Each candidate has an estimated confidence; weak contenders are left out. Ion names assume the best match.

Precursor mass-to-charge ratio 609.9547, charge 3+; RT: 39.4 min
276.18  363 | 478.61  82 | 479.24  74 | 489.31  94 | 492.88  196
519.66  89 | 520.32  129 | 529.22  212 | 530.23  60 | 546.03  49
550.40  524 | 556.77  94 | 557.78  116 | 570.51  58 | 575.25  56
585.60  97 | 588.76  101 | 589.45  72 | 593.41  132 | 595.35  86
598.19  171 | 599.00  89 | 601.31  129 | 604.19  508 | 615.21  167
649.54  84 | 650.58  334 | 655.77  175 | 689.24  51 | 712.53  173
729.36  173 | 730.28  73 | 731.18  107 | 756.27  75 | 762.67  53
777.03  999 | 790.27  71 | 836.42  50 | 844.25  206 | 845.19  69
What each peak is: y2 (276.18) | b6^2+ (492.88) | y8^2+ (519.66) | b3 (529.22) | b3 M+1 (530.23) | b7^2+ (550.40) | y9^2+ (570.51) | y5-17 or b8-18^2+ (598.19) | p-18^3+ (604.19) | y5 (615.21) | y10^2+ (650.58) | b9^2+ (655.77) | b4 (689.24) | b10^2+ (712.53) | y6 (729.36) | y6 M+1 (730.28) | y12^2+ (756.27) | b11^2+ (777.03) | b5 (790.27) | y7 (844.25) | y7 M+1 (845.19)
What it could be: {"[+229.1629]-SPDC[+57.0215]TH[+57.0215]DNPLETR": "good, 90%"}
Mods: a TMT 6/10/11-plex tag on the N-terminus, carbamidomethylation on C4 and carbamidomethylation on H6
Molecular formula: C71[13C]4H119N22[15N]O28S
Theoretical neutral mass: 1826.8420 Da
Error: +0.1 ppm
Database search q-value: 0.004
Protein: Sodium/potassium-transporting ATPase subunit alpha-3 (Atp1a3, Q6PIC6)
Organism: Mus musculus

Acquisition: The material is from Mus musculus. The protease used was trypsin. These are CID spectra. MS2 resolution: low (0.5 m/z tolerance).